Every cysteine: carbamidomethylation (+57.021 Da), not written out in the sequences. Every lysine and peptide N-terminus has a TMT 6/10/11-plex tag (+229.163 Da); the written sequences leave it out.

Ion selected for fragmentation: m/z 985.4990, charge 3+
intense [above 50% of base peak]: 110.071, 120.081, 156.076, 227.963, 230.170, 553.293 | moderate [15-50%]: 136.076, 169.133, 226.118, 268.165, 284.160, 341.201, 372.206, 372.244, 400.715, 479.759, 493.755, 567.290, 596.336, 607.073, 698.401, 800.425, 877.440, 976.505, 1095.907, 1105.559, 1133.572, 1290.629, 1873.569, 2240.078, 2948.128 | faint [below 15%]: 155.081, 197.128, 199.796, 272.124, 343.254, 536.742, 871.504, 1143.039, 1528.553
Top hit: TQHFGWFPVAYTNAEVAEVTTSGGR
Estimated confidence: 0.90
Monoisotopic mass: 2953.4562 Da; Precursor mass error: +6.4 ppm; Matched intensity: 51%; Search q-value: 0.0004; Protein's organism: Drosophila melanogaster; Measured neutral mass: 2953.475 Da
Fragment annotation:
* 110.071 = immonium H
* 120.081 = immonium F
* 136.076 = immonium Y
* 169.133 = internal PV-CO
* 197.128 = internal PV
* 230.170 = intact tag
* 268.165 = internal PVA
* 372.206 = b4++
* 400.715 = b5++
* 493.755 = b6++
* 567.290 = b7++
* 596.336 = b3
* 800.425 = b5
* 877.440 = y9
* 976.505 = y10
* 1133.572 = b7
* 1290.629 = y13

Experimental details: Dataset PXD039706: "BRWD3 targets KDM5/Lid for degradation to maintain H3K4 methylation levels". The specimen is from Drosophila melanogaster. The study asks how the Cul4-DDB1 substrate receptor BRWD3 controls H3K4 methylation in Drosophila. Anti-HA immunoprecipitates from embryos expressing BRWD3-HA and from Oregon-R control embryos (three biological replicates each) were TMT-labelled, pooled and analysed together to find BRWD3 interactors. Experimental condition: material: embryos; time: 18-24 h after egg laying; extract: anti-HA immunoprecipitation; mixed conditions: BRWD3-HA IP and Oregon-R control IP, 3 replicates each. The proteins underwent trypsin digestion. Precursors were fragmented using HCD; instrument: Orbitrap Fusion.